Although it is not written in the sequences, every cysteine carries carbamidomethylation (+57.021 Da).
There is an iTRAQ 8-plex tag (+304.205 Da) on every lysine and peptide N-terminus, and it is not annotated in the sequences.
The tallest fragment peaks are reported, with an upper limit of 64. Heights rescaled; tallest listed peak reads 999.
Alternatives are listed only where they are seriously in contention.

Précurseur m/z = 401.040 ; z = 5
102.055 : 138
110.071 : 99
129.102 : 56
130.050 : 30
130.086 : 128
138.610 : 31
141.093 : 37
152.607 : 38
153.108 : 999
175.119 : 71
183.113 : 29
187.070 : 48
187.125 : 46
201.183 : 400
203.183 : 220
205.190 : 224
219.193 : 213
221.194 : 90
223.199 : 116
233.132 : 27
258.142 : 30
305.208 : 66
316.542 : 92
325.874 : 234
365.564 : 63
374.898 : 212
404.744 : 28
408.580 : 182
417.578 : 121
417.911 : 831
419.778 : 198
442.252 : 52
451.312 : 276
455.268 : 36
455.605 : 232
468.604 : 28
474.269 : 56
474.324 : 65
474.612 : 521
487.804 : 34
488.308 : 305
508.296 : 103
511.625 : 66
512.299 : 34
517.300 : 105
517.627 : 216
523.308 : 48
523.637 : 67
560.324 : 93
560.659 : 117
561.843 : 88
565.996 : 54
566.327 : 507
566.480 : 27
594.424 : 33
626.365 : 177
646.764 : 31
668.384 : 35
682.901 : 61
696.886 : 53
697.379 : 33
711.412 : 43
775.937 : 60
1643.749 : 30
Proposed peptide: TKHFELGEK (prob. 0.90)
Modified residues: only the fixed ones
Formula: C70[13C]21H149N22[15N]3O24
Share of listed intensity explained: 43%
Backbone bonds with an ion: 7 of 8
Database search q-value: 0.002
Protein match: 60S ribosomal protein L44 (PTTT1_LOCUS53176, A0A8J9SIS5)
Location: 87-95
Observed mass: 2000.164 Da
Peak assignments:
- 102.055: Imm-E
- 110.071: Imm-H
- 187.070: GE internal
- 305.208: intact tag
- 325.874: b3 3+
- 374.898: b4 3+
- 417.911: b5 3+
- 419.778: b2 2+
- 451.312: y1
- 455.605: b6 3+
- 474.612: b7 3+
- 488.308: b3 2+
- 517.627: b8 3+
- 561.843: b4 2+
- 626.365: b5 2+
- 682.901: b6 2+
- 711.412: b7 2+
- 775.937: b8 2+

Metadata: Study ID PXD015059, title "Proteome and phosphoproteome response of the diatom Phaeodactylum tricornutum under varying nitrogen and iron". Sample species: Phaeodactylum tricornutum. Conditions of this sample: material: cells. Proteins were cut into peptides with trypsin. Recorded on LTQ Orbitrap Velos.